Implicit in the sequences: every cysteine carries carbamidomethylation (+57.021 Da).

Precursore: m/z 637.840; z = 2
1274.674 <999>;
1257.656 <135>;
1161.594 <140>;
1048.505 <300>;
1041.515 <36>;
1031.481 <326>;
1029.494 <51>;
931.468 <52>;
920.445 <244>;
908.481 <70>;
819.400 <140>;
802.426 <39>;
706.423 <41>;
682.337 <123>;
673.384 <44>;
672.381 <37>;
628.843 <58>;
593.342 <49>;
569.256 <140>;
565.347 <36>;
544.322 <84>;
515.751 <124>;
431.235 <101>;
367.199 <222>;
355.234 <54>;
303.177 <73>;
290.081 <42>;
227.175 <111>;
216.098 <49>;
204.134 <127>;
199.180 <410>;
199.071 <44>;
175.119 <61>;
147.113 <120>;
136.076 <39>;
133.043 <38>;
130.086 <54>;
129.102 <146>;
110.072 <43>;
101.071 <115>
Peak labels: Q immonium (101.071); H immonium (110.072); y1-H2O (129.102); y1-NH3 (130.086); Y immonium (136.076); y1 (147.113); a2 (199.180); y2 (204.134); b2 (227.175); b3 (355.234); y3 (367.199); y9-H2O++ (515.751); a5 (565.347); y5 (569.256); b5 (593.342); y6 (682.337); b6 (706.423); y7 (819.400); b8 (908.481); y8 (920.445); y9-NH3 (1031.481); y9 (1048.505); y10 (1161.594); prec (1274.674)
Likeliest peptide: LIQTHISDYGK, probability 99%
Formula: C57H91N15O18
Theoretical neutral mass: 1273.6667 Da
Matched intensity: 82%
Precursor neutral mass: 1273.665 Da

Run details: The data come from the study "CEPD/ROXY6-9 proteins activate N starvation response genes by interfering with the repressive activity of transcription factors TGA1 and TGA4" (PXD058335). The origin of the sample is Arabidopsis thaliana. Proteolysis was carried out with trypsin. Tandem mass spectra were obtained on Q Exactive HF. Peaks come from MaxQuant's processed lists, in which most multiply charged fragments are given as 1+.